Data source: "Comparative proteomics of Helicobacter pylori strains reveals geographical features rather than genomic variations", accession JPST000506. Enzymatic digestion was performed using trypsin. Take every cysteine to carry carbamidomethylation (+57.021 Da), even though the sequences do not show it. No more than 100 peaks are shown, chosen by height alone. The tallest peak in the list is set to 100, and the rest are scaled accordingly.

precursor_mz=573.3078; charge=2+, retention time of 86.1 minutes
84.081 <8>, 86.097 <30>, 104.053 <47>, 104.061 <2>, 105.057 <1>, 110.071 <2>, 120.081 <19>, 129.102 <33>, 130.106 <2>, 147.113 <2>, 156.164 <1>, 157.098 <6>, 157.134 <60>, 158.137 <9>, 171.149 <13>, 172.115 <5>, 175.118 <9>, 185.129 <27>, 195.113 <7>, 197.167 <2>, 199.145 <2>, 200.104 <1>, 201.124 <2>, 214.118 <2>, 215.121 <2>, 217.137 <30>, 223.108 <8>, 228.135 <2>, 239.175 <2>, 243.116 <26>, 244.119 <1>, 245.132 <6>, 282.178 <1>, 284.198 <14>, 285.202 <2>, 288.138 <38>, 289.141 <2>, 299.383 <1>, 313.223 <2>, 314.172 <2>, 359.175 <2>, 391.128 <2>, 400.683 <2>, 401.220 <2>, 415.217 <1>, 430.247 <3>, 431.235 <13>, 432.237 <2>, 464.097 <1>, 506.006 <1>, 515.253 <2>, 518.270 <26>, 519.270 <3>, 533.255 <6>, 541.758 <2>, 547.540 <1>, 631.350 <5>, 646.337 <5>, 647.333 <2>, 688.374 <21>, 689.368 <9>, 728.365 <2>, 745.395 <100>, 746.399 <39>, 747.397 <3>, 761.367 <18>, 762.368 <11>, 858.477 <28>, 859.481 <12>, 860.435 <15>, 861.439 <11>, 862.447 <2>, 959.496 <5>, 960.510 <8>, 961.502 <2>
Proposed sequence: GVMLGGLSGAQR
Match probability: 99%
Lower-ranked matches: none
PTMs: none
Calculated mass: 1144.6023 Da
Error: -1.1 ppm
Cleavages seen: 8 of 11
Neutral mass: 1144.601 Da
Order not fixed by the main ion series: G1-V2, G9-Q11
Fragment ions:
- y1, 175.118
- y4, 431.235
- y5, 518.270
- y6, 631.350
- y7, 688.374
- y8, 745.395
- y9, 858.477
- b2, 157.098
- b3, 288.138
- b4, 401.220
- y8-NH3, 728.365
- a2, 129.102
- internal AQ, 200.104
- internal LS, 201.124
- internal ML-CO, 217.137
- internal LGG, 228.135
- internal ML, 245.132
- internal MLGG, 359.175
- Imm-L/I, 86.097
- Imm-M, 104.053
- Imm-M isotope, 105.057
- a2 isotope, 130.106
- b3 isotope, 289.141
- y4 isotope, 432.237
- y5 isotope, 519.270
- y8 isotope, 746.399
- y8 2nd isotope, 747.397
- y9 isotope, 859.481
Probable co-eluting peptide: AIVVDIEQEK, charge 2, m/z 572.32; its peaks: y1 147.113, b2 185.129, b3 284.198, y4 533.255, y5 646.337, y6 761.367, y7 860.435